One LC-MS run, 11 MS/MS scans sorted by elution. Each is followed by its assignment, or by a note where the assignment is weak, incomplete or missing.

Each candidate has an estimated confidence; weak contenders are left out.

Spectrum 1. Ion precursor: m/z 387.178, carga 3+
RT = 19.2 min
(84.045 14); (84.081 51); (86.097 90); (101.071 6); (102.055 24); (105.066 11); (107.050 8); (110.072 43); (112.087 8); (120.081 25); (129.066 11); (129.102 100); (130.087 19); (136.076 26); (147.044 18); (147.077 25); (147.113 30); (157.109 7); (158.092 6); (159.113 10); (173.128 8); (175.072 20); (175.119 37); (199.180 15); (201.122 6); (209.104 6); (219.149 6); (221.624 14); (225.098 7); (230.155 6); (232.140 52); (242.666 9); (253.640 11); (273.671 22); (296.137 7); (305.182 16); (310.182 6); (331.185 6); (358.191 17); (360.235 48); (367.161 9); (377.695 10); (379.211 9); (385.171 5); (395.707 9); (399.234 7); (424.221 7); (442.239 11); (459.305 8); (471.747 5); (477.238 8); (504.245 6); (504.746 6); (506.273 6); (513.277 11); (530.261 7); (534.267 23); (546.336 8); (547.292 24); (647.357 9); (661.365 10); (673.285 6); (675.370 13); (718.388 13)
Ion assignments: no assignments
Possible identities: unidentified
Some peaks fit a peptide that may have been co-isolated: TREFLAHSAK (3+, m/z 387.21): y1 147.113, y3 305.182, y4 442.239, y5 513.277, b4 534.267, b6 718.388

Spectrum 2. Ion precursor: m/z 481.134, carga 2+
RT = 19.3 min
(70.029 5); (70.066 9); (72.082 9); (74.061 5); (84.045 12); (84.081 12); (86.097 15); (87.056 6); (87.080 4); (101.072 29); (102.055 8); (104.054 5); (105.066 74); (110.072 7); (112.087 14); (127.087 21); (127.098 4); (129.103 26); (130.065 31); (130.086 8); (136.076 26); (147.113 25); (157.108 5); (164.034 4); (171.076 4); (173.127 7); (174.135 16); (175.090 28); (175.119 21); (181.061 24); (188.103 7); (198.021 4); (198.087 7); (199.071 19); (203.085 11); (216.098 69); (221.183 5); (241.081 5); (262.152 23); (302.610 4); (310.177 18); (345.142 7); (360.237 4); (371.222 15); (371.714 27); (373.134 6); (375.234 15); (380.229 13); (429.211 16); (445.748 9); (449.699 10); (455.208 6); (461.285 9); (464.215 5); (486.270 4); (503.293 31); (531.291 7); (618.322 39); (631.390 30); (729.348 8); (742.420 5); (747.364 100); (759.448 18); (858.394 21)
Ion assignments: no assignments
Possible identities: no reliable match
Some peaks fit a peptide that may have been co-isolated: SQEDQLSR (2+, m/z 481.73): y1 175.119, b2 216.098, y2 262.152, b3 345.142, y3 375.234, y4 503.293, y5 618.322, y6 747.364

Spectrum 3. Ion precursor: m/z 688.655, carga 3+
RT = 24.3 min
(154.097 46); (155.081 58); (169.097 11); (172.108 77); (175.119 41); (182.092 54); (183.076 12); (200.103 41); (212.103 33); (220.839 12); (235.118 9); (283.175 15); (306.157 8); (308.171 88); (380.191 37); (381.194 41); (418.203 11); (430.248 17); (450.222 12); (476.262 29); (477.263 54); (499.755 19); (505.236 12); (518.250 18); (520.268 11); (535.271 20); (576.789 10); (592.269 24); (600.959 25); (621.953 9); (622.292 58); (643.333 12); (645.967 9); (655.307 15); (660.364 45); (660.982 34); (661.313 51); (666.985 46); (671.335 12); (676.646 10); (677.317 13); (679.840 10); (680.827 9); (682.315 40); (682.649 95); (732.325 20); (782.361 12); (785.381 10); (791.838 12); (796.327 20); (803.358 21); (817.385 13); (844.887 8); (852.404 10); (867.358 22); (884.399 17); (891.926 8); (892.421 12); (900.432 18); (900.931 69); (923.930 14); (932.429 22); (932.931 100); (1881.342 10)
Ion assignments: no assignments
Possible identities: no confident match

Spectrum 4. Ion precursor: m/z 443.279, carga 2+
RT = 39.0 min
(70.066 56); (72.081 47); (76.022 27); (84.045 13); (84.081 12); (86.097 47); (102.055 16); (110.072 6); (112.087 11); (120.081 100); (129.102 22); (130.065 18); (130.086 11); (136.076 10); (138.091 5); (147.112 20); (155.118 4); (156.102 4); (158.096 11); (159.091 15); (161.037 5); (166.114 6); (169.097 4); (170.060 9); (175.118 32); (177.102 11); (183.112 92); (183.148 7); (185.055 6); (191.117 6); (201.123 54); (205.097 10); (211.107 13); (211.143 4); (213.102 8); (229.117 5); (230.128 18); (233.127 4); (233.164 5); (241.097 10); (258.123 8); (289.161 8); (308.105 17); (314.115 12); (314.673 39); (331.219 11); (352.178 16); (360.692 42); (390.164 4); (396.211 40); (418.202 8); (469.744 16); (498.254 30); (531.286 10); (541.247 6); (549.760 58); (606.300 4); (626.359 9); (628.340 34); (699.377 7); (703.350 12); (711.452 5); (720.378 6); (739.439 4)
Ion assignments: no assignments
Possible identities: none found

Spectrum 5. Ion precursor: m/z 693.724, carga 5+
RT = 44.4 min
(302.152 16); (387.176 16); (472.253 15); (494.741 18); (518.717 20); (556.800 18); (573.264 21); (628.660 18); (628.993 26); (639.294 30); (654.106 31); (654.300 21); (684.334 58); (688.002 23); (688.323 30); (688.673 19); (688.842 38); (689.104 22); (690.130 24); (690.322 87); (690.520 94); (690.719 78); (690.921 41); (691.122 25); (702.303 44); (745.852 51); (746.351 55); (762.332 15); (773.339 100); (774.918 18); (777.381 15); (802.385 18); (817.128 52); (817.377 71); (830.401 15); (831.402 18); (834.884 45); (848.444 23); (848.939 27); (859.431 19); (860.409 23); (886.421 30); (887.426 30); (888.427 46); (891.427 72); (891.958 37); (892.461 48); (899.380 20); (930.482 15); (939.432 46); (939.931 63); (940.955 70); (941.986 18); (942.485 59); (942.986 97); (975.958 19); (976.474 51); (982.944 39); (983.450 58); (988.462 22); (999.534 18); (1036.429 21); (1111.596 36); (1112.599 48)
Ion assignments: no assignments
Possible identities: not identified
Some peaks fit a peptide that may have been co-isolated: RSEAEEAITSFNGHKPPGSSEPITVK (4+, m/z 692.85): b5 573.264, b6 702.303, b7 773.339, b8 886.421, y11 1111.596

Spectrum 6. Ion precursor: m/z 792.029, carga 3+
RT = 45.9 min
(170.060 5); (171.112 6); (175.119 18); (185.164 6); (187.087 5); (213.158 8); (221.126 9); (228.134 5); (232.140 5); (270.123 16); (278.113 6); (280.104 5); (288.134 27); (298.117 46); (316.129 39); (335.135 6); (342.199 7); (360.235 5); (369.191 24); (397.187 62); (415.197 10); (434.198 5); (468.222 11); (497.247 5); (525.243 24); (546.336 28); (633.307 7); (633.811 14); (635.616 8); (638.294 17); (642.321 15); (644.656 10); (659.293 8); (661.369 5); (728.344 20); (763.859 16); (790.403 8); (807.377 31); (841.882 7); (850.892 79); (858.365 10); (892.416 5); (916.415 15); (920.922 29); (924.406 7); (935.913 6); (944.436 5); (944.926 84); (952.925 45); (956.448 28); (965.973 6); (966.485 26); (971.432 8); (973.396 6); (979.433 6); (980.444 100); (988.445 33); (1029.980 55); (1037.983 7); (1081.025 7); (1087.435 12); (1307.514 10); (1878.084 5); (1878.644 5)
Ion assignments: no assignments
Possible identities: no confident match

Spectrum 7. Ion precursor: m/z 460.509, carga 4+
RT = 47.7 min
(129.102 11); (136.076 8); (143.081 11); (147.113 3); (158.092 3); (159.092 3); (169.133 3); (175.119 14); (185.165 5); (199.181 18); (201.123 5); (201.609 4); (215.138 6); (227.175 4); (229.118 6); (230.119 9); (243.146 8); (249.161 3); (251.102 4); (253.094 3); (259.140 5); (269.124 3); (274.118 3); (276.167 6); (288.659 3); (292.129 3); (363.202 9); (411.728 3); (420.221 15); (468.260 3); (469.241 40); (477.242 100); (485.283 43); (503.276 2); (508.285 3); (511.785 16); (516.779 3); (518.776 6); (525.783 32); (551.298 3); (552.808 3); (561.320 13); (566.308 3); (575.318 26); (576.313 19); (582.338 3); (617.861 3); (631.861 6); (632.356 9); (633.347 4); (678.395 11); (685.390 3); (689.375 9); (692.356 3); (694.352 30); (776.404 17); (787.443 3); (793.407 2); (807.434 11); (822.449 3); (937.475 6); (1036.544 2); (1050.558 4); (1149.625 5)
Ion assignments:
175.119: y1 +R
276.167: y2 +T
363.202: y3 +S
420.221: y4 +G
477.242: y5 +G
576.313: y6 +V
288.659: y6^2
229.118: b2 +LD
685.390: b6
822.449: b7 +H
411.728: b7^2
937.475: b8 +D
469.241: b8^2
1050.558: b9 +I
525.783: b9^2
1149.625: b10 +V
575.318: b10^2
631.861: b11^2 +L
158.092: y1-NH3
259.140: y2-NH3
201.609: y4-H2O^2
230.119: y5-H2O^2
689.375: y13-NH3^2
516.779: b9-H2O^2
566.308: b10-H2O^2
201.123: a2
253.094: int. HD
Possible identities:
* LDKSQIHDIVLVGGSTR isolated at M+1	good
Modified residues: none
Elemental formula: C79H136N24O26
Cleavages seen: 12 of 16
Residues whose order the peaks leave open: L1-D2, K3-I6

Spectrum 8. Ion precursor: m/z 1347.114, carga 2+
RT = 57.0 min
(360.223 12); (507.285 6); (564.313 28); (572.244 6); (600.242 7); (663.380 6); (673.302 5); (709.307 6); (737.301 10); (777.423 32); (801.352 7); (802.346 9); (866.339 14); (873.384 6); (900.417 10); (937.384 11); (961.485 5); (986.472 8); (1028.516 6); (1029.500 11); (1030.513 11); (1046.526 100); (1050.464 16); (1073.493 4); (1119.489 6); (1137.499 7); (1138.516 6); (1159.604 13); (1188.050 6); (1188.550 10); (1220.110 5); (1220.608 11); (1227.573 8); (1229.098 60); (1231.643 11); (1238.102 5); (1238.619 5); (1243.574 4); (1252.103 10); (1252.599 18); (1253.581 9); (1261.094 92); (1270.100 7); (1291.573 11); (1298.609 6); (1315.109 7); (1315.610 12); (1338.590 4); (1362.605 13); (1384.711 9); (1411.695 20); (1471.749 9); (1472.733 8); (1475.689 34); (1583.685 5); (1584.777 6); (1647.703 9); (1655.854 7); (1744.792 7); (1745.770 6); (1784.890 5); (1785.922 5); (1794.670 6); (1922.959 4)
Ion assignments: no assignments
Possible identities: no peptide assigned

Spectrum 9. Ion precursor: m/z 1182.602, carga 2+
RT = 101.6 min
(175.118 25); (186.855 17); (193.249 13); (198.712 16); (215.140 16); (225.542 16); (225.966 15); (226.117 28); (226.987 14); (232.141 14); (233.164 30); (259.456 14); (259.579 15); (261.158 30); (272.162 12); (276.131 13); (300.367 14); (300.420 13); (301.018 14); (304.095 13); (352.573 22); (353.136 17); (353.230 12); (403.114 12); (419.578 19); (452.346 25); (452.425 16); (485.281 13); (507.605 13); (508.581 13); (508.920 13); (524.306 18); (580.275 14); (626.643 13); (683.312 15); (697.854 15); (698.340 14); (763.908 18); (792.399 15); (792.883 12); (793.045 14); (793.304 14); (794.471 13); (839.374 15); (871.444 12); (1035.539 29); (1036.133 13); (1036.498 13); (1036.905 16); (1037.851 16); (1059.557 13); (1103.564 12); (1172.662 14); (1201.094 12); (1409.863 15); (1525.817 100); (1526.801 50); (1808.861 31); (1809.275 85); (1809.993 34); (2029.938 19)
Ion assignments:
524.306: y4
1059.557: y9
1172.662: y10 +L
1525.817: y13 +PQQ
261.158: b2 +FL
839.374: b7
233.164: a2
Possible identities:
* FLMDGFQPQQLSTYALTLYK	good
Modified residues: none
Elemental formula: C111H166N24O31S
Cleavages seen: 5 of 19
Residues whose order the peaks leave open: F1-L2, M3-Q7, P8-Q10, S12-L16, T17-K20

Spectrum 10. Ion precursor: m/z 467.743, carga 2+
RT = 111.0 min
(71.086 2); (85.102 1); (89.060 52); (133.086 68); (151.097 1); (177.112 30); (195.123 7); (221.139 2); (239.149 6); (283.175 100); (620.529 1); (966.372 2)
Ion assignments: no assignments
Possible identities: none found

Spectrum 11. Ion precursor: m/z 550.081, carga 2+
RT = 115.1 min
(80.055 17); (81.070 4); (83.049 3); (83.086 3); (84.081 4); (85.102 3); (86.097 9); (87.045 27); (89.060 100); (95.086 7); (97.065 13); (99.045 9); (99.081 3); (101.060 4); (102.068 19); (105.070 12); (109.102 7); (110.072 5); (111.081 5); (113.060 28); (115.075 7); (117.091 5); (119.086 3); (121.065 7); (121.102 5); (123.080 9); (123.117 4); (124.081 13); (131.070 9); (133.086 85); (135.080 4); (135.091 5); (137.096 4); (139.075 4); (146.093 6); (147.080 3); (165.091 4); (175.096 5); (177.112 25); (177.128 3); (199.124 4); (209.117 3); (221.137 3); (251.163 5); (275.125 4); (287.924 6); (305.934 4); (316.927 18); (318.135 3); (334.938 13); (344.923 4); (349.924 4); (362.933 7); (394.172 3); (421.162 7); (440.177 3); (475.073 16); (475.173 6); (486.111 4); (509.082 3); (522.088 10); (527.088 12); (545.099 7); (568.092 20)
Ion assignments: no assignments
Possible identities: no reliable match

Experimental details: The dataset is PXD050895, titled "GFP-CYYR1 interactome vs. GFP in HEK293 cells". The specimen is from Homo sapiens. The study asks which proteins interact with the previously uncharacterised protein CYYR1. HEK293 cells were transfected with GFP-CYYR1 or GFP alone, and lysates were purified on GFP-Trap resin and compared by label-free quantitative proteomics, with five biological replicates per condition. The sample: strain: HEK293; material: cell lysate; extract: GFP-Trap affinity pull-down. The protein sample was treated with trypsin for digestion. Spectra were acquired by HCD fragmentation; the instrument was Q Exactive HF-X.